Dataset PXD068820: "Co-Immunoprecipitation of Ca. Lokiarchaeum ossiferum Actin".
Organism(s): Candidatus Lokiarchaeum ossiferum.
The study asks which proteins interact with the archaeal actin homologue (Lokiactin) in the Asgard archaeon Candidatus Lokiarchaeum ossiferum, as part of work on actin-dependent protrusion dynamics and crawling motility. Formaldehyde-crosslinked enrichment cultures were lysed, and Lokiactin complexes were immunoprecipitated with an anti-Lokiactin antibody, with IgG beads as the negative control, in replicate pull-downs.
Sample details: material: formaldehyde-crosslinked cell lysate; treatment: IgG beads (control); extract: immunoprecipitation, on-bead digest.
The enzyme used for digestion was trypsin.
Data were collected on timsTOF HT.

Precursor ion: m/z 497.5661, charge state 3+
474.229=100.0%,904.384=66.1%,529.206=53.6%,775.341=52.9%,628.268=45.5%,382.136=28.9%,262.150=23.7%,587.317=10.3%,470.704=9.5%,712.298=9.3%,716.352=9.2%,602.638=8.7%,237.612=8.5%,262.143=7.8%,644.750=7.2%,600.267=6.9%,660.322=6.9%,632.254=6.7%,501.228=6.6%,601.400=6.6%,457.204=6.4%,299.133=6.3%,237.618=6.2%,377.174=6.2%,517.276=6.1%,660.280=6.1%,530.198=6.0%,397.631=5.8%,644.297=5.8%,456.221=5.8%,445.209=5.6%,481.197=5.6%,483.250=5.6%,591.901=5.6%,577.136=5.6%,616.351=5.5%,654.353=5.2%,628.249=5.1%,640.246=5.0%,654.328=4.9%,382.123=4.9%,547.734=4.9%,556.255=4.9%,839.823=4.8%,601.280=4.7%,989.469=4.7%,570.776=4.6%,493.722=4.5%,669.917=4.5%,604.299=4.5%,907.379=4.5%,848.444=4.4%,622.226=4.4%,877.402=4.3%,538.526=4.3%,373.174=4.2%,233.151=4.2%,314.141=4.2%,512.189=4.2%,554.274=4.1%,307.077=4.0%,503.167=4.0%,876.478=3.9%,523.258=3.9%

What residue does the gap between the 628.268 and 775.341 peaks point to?
The interval measures 147.073 and matches phenylalanine (F), residue mass 147.068.

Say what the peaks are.
mz,ion
474.229,y4
904.384,b7
529.206,b4
775.341,b6
628.268,b5
382.136,b3
262.150,y2
587.317,y5
716.352,y6
457.204,y4-NH3
237.618,y4²⁺
377.174,y3
456.221,y4-H2O
523.258,FVFE internal

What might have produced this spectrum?
DEHFVFEIPDSR
Confidence in the match: near certain

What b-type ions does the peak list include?
b3, b4, b5, b6 and b7.

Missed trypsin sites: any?
Zero missed sites.

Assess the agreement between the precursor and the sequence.
The theoretical value, m/z 497.5685, yields a relative error of -4.9 ppm.

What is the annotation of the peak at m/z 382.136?
m/z 382.136 is b3: the first 3 residues (DEH), charge 1+.